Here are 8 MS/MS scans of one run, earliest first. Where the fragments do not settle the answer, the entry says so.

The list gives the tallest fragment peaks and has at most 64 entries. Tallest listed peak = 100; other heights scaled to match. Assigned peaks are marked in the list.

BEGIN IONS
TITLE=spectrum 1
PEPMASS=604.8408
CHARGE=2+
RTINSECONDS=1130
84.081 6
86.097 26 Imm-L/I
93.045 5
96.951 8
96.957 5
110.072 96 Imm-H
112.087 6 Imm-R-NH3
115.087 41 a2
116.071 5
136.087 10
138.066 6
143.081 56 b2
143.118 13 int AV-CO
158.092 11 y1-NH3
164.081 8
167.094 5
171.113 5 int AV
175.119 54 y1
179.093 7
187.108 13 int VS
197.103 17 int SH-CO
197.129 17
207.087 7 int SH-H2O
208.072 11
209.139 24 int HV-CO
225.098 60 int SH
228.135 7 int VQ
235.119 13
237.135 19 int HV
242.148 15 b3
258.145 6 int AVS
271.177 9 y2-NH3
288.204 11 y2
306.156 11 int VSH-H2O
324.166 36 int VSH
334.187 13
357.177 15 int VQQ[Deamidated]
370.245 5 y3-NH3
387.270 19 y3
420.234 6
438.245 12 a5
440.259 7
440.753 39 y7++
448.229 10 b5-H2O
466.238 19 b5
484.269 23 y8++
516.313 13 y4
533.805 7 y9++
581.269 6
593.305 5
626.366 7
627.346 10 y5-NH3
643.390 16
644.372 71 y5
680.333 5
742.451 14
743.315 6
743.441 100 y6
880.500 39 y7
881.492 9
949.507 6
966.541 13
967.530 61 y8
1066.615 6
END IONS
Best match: AAVSHVQQ[Deamidated]VLR (0.98)

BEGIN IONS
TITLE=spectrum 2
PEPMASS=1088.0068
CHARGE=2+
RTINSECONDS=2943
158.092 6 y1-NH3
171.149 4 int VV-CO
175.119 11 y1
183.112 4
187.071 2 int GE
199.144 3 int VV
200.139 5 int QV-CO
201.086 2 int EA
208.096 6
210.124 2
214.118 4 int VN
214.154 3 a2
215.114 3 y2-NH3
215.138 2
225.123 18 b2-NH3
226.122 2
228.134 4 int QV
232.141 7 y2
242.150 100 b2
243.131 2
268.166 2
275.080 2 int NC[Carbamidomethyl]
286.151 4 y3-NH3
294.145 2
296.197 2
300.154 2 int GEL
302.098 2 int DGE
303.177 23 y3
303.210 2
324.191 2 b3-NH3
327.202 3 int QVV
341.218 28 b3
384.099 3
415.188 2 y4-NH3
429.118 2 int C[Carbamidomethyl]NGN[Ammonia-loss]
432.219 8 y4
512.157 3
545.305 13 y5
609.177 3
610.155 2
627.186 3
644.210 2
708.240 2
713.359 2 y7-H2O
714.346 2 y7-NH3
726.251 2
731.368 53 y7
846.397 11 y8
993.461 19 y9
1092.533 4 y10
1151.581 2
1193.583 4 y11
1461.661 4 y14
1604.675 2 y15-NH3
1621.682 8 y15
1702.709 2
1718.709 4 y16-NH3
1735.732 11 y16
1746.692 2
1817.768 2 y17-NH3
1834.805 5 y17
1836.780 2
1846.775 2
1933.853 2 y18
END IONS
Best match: LQVVNC[Carbamidomethyl]NGN[Ammonia-loss]TVFDGELEAGR (0.35) or LQVVNC[Carbamidomethyl]N[Ammonia-loss]GNTVFDGELEAGR (0.35) or something else (0.30)
The peaks do not settle the modification site.

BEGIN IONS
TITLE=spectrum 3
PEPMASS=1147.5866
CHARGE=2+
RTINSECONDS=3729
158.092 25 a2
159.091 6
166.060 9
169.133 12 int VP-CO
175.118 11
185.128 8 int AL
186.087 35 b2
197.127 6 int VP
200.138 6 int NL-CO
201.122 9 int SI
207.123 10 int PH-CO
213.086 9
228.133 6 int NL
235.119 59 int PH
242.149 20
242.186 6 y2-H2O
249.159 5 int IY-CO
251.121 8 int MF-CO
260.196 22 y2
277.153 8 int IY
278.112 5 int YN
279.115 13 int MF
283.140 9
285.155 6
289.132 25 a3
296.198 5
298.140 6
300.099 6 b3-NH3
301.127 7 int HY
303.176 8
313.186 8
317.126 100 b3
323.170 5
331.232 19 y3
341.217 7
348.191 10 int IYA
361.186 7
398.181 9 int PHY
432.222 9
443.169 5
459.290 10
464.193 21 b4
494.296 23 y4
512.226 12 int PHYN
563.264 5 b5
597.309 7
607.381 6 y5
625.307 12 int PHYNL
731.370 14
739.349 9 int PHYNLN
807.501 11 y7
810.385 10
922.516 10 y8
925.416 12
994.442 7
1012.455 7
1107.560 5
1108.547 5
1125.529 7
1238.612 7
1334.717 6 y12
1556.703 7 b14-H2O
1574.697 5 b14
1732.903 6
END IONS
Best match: NAMFVPHYNLNAN[Deamidated]SIIYALK (0.45) or NAMFVPHYNLNAN[Deamidated]SILYALK (0.45) or NAMFVPHYNLN[Deamidated]ANSIIYALK (0.05) or NAMFVPHYN[Deamidated]LNANSIIYALK (0.05)

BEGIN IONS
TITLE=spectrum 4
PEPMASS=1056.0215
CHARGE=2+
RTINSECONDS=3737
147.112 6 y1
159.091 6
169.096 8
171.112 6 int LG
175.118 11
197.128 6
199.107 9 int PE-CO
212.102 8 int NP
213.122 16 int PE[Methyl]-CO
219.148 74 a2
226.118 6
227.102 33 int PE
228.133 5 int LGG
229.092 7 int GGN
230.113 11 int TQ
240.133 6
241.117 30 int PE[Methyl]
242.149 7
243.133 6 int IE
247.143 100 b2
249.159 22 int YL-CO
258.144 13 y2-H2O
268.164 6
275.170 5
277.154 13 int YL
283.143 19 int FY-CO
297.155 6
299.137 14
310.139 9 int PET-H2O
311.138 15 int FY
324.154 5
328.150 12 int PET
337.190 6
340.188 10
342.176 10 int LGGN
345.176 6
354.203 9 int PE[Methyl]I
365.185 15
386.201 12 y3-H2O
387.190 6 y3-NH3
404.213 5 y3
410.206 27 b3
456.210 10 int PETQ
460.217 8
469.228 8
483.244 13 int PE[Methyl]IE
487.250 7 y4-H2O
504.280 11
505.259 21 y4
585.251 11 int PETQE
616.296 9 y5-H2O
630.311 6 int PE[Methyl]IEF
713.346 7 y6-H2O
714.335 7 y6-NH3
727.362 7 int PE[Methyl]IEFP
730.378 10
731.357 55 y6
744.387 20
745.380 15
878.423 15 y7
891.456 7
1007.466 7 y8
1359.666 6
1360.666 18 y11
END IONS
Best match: VFYLGGNPE[Methyl]IEFPETQEK (0.80) or something else (0.20)

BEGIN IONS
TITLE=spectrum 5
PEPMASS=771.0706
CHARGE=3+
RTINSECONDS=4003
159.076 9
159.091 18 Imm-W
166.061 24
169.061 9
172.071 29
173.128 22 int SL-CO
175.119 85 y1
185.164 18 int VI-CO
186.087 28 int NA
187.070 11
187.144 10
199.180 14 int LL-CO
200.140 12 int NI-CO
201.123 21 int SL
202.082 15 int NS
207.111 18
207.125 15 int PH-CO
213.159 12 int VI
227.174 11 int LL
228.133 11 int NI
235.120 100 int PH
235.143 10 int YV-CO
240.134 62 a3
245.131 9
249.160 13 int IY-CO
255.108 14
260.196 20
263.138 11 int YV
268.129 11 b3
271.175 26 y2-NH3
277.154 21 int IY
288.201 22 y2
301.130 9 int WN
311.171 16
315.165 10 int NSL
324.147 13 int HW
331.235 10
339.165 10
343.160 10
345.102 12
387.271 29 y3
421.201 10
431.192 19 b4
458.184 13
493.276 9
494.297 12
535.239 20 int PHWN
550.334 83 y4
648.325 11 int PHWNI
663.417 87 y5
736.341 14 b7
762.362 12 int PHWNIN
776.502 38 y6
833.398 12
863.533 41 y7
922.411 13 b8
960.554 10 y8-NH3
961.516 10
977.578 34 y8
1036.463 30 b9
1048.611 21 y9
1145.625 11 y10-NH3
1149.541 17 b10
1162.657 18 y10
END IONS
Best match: N[Ammonia-loss]GIYAPHWNINANSLLYVIR (0.45) or something else (0.55)

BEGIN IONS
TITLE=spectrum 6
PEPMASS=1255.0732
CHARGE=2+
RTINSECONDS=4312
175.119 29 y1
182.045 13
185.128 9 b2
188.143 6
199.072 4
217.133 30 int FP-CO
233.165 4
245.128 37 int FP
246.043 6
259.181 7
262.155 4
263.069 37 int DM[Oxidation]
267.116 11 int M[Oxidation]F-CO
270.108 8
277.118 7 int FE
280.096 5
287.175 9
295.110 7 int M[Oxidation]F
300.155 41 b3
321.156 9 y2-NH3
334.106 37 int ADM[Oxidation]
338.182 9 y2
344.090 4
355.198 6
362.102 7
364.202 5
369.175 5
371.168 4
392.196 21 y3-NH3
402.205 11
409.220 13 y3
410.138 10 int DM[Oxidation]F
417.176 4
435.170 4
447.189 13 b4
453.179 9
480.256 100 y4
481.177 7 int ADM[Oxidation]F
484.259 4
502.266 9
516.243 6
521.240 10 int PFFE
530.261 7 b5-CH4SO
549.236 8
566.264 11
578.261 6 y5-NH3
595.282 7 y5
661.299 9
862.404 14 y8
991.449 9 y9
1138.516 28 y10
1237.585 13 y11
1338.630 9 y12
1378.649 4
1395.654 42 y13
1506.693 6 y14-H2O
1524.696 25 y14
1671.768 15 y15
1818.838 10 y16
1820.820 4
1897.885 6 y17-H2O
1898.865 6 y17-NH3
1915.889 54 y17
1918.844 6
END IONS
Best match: IADM[Oxidation]FPFFEGTVFEN[Ammonia-loss]GIDAAYR (0.70) or something else (0.30)

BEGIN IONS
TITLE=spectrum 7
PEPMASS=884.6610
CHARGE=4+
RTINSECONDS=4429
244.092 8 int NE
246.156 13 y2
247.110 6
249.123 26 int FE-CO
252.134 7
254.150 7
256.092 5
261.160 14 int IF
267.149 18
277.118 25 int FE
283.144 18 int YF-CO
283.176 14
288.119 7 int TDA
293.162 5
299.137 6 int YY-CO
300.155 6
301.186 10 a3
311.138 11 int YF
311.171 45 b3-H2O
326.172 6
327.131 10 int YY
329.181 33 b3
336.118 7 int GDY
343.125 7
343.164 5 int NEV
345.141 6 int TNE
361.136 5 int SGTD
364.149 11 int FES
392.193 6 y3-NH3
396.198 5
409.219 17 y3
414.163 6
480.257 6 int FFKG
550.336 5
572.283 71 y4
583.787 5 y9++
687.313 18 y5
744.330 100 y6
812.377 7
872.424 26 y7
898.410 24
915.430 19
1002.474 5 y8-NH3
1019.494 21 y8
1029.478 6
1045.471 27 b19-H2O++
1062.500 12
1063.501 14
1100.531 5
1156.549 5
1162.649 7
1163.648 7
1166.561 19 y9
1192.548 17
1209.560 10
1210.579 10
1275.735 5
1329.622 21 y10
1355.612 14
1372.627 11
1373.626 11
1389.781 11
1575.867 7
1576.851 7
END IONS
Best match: NTIFESGTDAAFASHK[hydroxyisobutyryl]TNEVYFFKGDYYAR (0.35) or something else (0.65)

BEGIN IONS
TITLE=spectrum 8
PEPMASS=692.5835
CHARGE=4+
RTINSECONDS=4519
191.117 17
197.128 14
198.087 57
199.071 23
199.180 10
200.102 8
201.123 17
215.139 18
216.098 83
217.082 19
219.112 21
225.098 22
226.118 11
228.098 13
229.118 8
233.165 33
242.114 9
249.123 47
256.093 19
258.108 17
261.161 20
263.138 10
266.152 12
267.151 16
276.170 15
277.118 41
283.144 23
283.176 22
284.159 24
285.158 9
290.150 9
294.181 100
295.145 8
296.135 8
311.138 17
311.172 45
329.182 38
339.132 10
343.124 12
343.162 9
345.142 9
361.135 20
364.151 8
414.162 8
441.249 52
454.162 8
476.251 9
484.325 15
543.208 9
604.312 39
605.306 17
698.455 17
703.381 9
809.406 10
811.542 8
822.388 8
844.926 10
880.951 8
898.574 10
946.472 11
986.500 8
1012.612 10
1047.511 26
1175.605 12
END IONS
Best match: unidentified

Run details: Proteolytic enzyme: trypsin. Peptide fragmentation: HCD.